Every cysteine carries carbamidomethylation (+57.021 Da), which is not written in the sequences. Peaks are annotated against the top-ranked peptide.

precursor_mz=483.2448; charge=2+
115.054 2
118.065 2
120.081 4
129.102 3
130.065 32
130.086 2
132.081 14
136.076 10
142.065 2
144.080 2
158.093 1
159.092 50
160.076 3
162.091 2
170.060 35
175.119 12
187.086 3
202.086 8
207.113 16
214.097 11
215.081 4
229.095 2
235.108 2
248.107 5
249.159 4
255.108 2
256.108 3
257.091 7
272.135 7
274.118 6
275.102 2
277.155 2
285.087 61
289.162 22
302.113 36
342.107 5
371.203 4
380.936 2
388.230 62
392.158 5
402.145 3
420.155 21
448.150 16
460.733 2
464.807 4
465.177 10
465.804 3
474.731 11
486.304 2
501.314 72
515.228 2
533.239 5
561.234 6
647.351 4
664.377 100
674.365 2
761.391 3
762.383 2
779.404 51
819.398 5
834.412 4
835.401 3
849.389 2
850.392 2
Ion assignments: 175.119 (y1 +R), 289.162 (y2 +N), 388.230 (y3 +V), 501.314 (y4 +L), 664.377 (y5 +Y), 779.404 (y6 +D), 302.113 (b2 +WD), 465.177 (b3 +Y), 158.093 (y1-NH3), 272.135 (y2-NH3), 371.203 (y3-NH3), 647.351 (y5-NH3), 761.391 (y6-H2O), 762.383 (y6-NH3), 274.118 (a2), 474.731 (prec-NH3²⁺), 249.159 (internal-YL-CO), 277.155 (internal-YL), 136.076 (imm. Y), 159.092 (imm. W)
Top hit: WDYLVNR
Estimated confidence: confident
Elemental formula: C45H64N12O12
Mass error: -1.7 ppm
Protein: Glutamyl aminopeptidase (ENPEP, Q07075)
Location: 875-881
Precursor neutral mass: 964.475 Da

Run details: Derived from Homo sapiens. Precursors were fragmented using HCD.